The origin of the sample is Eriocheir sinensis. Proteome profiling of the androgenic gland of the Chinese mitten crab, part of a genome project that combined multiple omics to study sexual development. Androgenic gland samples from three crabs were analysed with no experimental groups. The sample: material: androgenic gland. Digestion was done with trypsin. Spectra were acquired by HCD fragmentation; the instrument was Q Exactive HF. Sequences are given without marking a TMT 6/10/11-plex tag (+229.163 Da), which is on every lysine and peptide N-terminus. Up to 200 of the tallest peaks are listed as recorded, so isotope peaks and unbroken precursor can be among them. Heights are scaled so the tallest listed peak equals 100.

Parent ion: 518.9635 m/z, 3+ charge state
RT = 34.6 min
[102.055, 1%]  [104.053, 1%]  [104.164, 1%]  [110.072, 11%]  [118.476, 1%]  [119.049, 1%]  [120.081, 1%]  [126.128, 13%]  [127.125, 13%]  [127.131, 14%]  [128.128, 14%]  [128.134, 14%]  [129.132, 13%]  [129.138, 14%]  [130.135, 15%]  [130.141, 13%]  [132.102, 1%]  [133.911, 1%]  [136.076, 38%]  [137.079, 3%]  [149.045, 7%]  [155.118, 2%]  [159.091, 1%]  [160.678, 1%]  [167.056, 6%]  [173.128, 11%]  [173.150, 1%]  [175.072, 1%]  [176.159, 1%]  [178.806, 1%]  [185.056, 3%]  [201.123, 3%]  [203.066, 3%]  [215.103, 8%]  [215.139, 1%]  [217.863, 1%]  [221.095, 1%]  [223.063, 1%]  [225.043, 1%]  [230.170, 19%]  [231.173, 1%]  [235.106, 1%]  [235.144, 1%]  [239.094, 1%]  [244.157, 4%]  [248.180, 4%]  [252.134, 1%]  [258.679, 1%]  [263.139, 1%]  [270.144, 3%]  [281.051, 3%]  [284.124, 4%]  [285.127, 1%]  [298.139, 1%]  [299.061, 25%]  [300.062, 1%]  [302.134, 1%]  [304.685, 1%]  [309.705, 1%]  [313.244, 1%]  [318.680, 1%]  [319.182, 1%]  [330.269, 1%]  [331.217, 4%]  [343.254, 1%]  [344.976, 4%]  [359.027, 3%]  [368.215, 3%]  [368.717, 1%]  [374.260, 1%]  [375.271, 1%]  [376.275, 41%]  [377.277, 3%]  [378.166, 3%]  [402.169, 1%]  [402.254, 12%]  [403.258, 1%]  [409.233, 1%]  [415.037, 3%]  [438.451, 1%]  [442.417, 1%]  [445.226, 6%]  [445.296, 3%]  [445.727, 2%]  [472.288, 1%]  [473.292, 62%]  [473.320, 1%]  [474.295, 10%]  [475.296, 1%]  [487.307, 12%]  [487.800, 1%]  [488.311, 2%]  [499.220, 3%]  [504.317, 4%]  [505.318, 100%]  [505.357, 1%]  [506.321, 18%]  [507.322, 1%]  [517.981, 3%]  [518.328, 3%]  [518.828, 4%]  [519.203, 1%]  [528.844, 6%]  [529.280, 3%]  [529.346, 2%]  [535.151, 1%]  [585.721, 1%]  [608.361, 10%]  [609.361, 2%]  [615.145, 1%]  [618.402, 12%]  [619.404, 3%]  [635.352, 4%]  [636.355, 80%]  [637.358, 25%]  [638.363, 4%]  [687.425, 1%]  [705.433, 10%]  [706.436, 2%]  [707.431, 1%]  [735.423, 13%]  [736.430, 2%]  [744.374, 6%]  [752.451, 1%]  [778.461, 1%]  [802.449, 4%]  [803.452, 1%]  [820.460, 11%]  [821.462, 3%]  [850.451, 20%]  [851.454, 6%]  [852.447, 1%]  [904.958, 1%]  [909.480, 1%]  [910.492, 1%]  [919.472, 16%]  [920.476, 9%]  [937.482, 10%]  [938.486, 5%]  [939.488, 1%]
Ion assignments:
- 102.055: Imm-E
- 126.128: reporter ion
- 127.125: reporter ion
- 127.131: reporter ion
- 128.128: reporter ion
- 128.134: reporter ion
- 129.132: reporter ion
- 129.138: reporter ion
- 130.135: reporter ion
- 130.141: reporter ion
- 136.076: Imm-Y
- 137.079: Imm-Y 13C
- 173.128: internal SI-CO
- 175.072: internal N[Deamidated]S-CO
- 185.056: internal N[Deamidated]S-H2O
- 201.123: internal SI
- 203.066: internal N[Deamidated]S
- 215.103: internal VN[Deamidated]
- 230.170: intact tag
- 231.173: intact tag 13C
- 235.106: internal AY
- 235.144: internal YV-CO
- 244.157: y2-H2O^2
- 263.139: internal YV
- 284.124: internal VN[Deamidated]S-H2O
- 285.127: internal VN[Deamidated]S-H2O 13C
- 302.134: internal VN[Deamidated]S
- 309.705: y3^2
- 331.217: b1
- 374.260: a2
- 376.275: y1
- 377.277: y1 13C
- 378.166: internal YVN[Deamidated]
- 402.254: b2
- 403.258: b2 13C
- 445.296: a3
- 473.292: b3
- 474.295: b3 13C
- 475.296: b3 13C2
- 487.307: y2-H2O
- 488.311: y2-H2O 13C
- 505.318: y2
- 506.321: y2 13C
- 507.322: y2 13C2
- 608.361: a4
- 609.361: a4 13C
- 618.402: y3
- 619.404: y3 13C
- 636.355: b4
- 637.358: b4 13C
- 638.363: b4 13C2
- 687.425: y4-H2O
- 705.433: y4
- 706.436: y4 13C
- 707.431: a5
- 735.423: b5
- 736.430: b5 13C
- 802.449: y5-H2O
- 803.452: y5-H2O 13C
- 820.460: y5
- 821.462: y5 13C
- 850.451: b6
- 851.454: b6 13C
- 919.472: b7-H2O
- 920.476: b7-H2O 13C
- 937.482: b7
- 938.486: b7 13C
- 939.488: b7 13C2
Suggested sequence: TAAYVN[Deamidated]SIEK
P(correct): 0.99
Elemental formula: C64[13C]8H117N13[15N]2O22; Error: -1.3 ppm; Matched intensity: 82%; Order not fixed by the main ion series: none